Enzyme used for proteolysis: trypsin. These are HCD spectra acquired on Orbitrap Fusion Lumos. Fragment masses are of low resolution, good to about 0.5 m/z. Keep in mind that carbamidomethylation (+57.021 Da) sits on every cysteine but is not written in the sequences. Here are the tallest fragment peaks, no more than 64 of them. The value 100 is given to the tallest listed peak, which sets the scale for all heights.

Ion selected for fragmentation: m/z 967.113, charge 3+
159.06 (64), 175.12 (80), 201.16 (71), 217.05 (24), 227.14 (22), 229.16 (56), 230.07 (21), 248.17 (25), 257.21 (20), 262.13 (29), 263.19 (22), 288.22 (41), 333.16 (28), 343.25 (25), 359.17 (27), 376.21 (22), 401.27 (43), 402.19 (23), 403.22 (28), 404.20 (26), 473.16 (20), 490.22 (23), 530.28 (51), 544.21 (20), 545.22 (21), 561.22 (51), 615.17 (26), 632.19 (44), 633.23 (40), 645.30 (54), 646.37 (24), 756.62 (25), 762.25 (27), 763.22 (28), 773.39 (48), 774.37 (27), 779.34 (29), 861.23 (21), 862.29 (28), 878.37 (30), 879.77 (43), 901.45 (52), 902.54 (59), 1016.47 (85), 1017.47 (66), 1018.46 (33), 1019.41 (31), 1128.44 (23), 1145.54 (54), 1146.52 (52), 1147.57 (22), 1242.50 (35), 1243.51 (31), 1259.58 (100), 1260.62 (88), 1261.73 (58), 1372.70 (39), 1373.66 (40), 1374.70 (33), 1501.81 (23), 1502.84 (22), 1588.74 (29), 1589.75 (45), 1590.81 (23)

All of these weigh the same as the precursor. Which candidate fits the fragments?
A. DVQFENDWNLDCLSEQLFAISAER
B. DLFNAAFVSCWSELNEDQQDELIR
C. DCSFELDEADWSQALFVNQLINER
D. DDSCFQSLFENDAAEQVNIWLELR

Answer: B, DLFNAAFVSCWSELNEDQQDELIR. How many b and y ions match? 7 for A, 21 for B, 2 for C and 5 for D.

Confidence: 0.99
Annotation: y1 (175.12) | y2 (288.22) | y3 (401.27) | y4 (530.28) | y5 (645.30) | y6 (773.39) | y7 (901.45) | y8 (1016.47) | y9 (1145.54) | y10 (1259.58) | y11 (1372.70) | y12 (1501.81) | y13 (1588.74) | b2 (229.16) | b3 (376.21) | b4 (490.22) | b5 (561.22) | b6 (632.19) | b7 (779.34) | b8 (878.37) | y10-NH3 (1242.50) | b3-NH3 (359.17) | b4-NH3 (473.16) | b5-NH3 (544.21) | b6-NH3 (615.17) | b7-NH3 (762.25) | a2 or y3^2 (201.16) | b19^2 or y9-NH3 (1128.44) | imm. W (159.06) | y5 13C (646.37) | y6 13C (774.37) | y8 13C (1017.47) | y10-NH3 13C (1243.51) | y10 13C (1260.62) | y11 13C (1373.66) | y12 13C (1502.84)